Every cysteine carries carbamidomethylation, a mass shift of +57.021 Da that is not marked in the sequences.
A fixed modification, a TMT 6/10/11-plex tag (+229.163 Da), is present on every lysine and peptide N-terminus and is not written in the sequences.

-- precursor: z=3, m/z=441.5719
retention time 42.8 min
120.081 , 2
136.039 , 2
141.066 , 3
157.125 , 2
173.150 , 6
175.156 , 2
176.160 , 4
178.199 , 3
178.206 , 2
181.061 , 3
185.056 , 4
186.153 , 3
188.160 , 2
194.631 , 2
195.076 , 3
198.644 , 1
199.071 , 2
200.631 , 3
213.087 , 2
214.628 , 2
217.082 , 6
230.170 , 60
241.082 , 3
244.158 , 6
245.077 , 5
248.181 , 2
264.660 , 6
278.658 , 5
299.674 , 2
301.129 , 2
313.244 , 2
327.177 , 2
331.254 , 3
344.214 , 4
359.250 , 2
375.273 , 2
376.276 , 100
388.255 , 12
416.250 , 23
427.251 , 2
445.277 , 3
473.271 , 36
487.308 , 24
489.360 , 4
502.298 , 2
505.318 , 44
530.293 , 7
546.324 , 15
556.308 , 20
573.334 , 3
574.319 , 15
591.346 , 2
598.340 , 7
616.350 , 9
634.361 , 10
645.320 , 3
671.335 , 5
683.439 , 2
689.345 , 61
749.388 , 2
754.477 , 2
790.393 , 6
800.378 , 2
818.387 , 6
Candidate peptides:
- WGTDEEK - 99%
PTMs: only the fixed ones | Formula: C53[13C]8H93N11[15N]2O19 | Calculated mass: 1321.6920 Da | Matched intensity: 80% | Bond coverage: 6 of 6 | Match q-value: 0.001 | Organism: Mus musculus | Neutral mass: 1321.694 Da
Identified fragments:
mz,ion
199.07,int(TD-H2O)
217.08,int(TD)
230.17,cleaved tag
244.16,y2-H2O 2+
245.08,int(DE)
359.25,y1-NH3
376.28,y1
388.26,a1
416.25,b1
445.28,a2
473.27,b2
487.31,y2-H2O
505.32,y2
546.32,a3
556.31,b3-H2O
574.32,b3
616.35,y3-H2O
634.36,y3
671.34,b4-H2O
689.35,b4
749.39,y4
790.39,a5
800.38,b5-H2O
818.39,b5

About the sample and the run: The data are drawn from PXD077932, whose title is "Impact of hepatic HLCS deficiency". Organism: Mus musculus. Experimental condition: run type: fraction series; material: liver; genotype: Hlcs floxed; time: 24 h fasted; tmt mix: eGFP-injected control and iCre-injected Hlcs liver knockout; fraction: 14. Peptides were produced with trypsin as the protease. Instrument and fragmentation method: Orbitrap Fusion Lumos, HCD.